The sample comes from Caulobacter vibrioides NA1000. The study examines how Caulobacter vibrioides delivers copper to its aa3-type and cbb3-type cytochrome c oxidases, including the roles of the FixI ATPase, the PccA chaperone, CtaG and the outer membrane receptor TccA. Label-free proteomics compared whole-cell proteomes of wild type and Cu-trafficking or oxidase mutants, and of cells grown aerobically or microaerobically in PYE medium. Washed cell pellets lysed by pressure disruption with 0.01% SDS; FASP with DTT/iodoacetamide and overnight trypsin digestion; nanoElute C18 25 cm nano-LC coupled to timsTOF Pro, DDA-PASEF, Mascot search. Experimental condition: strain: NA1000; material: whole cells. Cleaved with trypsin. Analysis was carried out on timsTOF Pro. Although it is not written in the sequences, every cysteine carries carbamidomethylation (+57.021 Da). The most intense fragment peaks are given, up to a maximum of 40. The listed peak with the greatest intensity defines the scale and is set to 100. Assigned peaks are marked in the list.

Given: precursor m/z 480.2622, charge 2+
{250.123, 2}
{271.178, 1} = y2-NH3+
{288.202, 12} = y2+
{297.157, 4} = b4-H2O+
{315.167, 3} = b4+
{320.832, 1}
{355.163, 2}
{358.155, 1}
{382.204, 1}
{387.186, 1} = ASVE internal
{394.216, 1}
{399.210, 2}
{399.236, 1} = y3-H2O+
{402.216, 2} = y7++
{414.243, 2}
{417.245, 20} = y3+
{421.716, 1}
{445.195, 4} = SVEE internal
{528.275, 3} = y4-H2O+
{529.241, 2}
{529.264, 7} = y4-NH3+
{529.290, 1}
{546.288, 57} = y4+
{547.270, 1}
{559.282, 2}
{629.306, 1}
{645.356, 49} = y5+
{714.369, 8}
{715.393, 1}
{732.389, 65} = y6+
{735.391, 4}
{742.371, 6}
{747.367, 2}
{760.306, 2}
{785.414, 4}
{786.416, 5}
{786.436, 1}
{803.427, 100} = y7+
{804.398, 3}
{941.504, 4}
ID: GVASVEELR (confidence 99%)
Chemical formula: C40H70N12O15; Calculated monoisotopic mass: 958.5084 Da; Mass error: +1.5 ppm; Bond coverage: 6 of 8; Source protein: DNA gyrase subunit A (gyrA, A0A0H3C8L4); Residues: 253-261; Precursor neutral mass: 958.510 Da